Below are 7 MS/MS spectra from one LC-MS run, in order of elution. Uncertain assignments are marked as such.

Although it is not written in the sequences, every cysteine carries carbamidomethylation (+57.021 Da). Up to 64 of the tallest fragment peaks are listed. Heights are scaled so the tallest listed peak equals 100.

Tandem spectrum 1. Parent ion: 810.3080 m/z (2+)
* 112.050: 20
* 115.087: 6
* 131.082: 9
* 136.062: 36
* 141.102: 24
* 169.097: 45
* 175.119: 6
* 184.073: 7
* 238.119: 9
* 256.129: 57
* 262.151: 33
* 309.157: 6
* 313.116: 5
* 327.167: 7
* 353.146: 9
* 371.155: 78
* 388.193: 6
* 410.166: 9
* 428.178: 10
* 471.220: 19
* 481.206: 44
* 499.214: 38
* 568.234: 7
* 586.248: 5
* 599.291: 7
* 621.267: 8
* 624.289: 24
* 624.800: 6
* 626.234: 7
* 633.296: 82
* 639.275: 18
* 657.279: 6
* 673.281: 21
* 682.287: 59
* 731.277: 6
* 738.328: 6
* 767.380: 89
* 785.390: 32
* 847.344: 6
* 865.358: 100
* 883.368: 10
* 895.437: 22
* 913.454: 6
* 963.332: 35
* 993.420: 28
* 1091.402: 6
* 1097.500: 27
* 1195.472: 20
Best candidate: SAPASDGAPAAS[+79.9663]AGS[+79.9663]SR
Conf.: fairly high, 90%
Not ruled out: SAPASDGAPAAS[+79.9663]AGSS[+79.9663]R, very low, 5%
The doubt is over which residue is modified.
Modifications: phosphorylation on S12 and phosphorylation on S15
Fragment annotation for the leading candidate: 131.082 is a2; 175.119 is y1; 238.119 is b3-H2O; 256.129 is b3; 262.151 is y2; 309.157 is b4-H2O; 327.167 is b4; 371.155 is int(PASD); 388.193 is y4-H3PO4; 428.178 is int(PASDG); 499.214 is int(PASDGA); 568.234 is b7-H2O; 586.248 is b7; 626.234 is y6-H3PO4; 639.275 is b8-H2O; 657.279 is b8; 682.287 is y15-H3PO4++; 731.277 is y15++; 865.358 is y9-H3PO4; 963.332 is y9; 993.420 is y11-H3PO4; 1091.402 is y11; 1195.472 is y13-H3PO4

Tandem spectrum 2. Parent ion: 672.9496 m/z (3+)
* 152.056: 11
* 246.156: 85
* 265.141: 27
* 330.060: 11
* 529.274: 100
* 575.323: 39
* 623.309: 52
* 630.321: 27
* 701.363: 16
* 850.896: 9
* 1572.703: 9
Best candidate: MSTVDREDS[+79.9663]TNATPADAR
Conf.: low, 40%
Not ruled out: MST[+79.9663]VDREDSTNATPADAR, very low, 30%; MSTVDREDST[+79.9663]NATPADAR, very low, 15%; MS[+79.9663]TVDREDSTNATPADAR, very low, 5%
The doubt is over which residue is modified.
Fragment annotation for the leading candidate: 246.156 is y2; 265.141 is y5++; 529.274 is y5; 630.321 is y6; 701.363 is y7; 850.896 is y16-H3PO4++

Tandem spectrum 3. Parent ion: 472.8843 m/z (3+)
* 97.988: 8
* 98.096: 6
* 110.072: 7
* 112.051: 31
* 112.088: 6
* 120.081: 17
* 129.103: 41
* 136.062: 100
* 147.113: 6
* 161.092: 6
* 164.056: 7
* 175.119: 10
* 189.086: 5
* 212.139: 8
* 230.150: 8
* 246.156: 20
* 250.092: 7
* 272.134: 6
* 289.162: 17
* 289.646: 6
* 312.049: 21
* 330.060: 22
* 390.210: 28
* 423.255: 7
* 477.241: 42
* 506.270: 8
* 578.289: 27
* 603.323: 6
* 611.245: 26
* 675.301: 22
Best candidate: KTS[+79.9663]VDLDTSTNR
Conf.: fairly high, 95%
Not ruled out: KT[+79.9663]SVDLDTSTNR, very low, 5%
The doubt is over which residue is modified.
Modifications: phosphorylation on S3
Fragment annotation for the leading candidate: 112.088 is immonium R-NH3; 175.119 is y1; 212.139 is b2-H2O; 230.150 is b2; 272.134 is y2-NH3; 289.162 is y2; 289.646 is y5++; 390.210 is y3; 477.241 is y4; 578.289 is y5; 611.245 is b5; 675.301 is y6-H2O

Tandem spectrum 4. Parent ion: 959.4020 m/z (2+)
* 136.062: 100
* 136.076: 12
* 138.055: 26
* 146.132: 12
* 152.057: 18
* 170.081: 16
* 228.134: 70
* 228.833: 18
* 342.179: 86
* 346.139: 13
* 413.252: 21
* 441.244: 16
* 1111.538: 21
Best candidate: LNNVST[+79.9663]PSGSLHTSES[+79.9663]K
Conf.: very low, 15%
Not ruled out: LNNVST[+79.9663]PSGSLHTS[+79.9663]ESK, very low, 15%; LNNVST[+79.9663]PSGS[+79.9663]LHTSESK, very low, 10%; LNNVS[+79.9663]TPSGSLHTSES[+79.9663]K, very low, 10%; something unlisted, low, 50%
The doubt is over which residue is modified.
Fragment annotation for the leading candidate: 228.134 is b2; 342.179 is b3; 413.252 is a4; 441.244 is b4; 1111.538 is y11-H3PO4

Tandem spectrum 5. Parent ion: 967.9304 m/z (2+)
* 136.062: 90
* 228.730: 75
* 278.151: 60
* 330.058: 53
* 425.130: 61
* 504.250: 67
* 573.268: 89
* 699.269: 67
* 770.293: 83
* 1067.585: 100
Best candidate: [-17.0265]-QDSEQQAPVAVKS[+79.9663]PEMK
Conf.: fairly high, 90%
Not ruled out: nothing close
Modifications: cyclisation to pyroglutamate on the N-terminus and phosphorylation on S13
Fragment annotation: 278.151 is y2; 425.130 is b4-H2O; 504.250 is y4; 573.268 is y5-H3PO4; 699.269 is b6; 770.293 is b7; 1067.585 is y10-H3PO4

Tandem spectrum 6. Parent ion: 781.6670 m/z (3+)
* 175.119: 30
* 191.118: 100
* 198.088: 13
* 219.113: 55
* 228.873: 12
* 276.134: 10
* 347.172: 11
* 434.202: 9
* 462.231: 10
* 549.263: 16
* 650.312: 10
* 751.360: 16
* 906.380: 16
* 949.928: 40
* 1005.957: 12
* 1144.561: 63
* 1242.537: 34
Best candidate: AFQSVNDDSHPNS[+79.9663]LTTSTADR
Conf.: fairly high, 90%
Not ruled out: nothing close
Modifications: phosphorylation on S13
Fragment annotation: 175.119 is y1; 191.118 is a2; 219.113 is b2; 276.134 is int(FQ); 347.172 is b3; 434.202 is b4; 462.231 is y4; 549.263 is y5; 650.312 is y6; 751.360 is y7; 949.928 is y18-H3PO4++; 1144.561 is y11-H3PO4; 1242.537 is y11

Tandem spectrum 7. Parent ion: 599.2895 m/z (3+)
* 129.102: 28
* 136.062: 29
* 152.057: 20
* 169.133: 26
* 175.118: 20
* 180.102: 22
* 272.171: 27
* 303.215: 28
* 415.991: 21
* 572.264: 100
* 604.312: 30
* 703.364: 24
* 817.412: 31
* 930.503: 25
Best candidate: RSMS[+79.9663]QPVLNVEGDKR
Conf.: low, 55%
Not ruled out: RS[+79.9663]MSQPVLNVEGDKR, low, 40%
The doubt is over which residue is modified.
Fragment annotation for the leading candidate: 175.118 is y1; 303.215 is y2; 572.264 is b5-H3PO4; 604.312 is y5; 703.364 is y6; 817.412 is y7; 930.503 is y8

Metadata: The sample was obtained from Caenorhabditis elegans. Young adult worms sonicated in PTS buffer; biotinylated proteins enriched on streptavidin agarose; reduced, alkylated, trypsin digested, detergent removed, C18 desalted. Protein digestion was performed with trypsin. MS instrument: Q Exactive HF | fragmentation: HCD.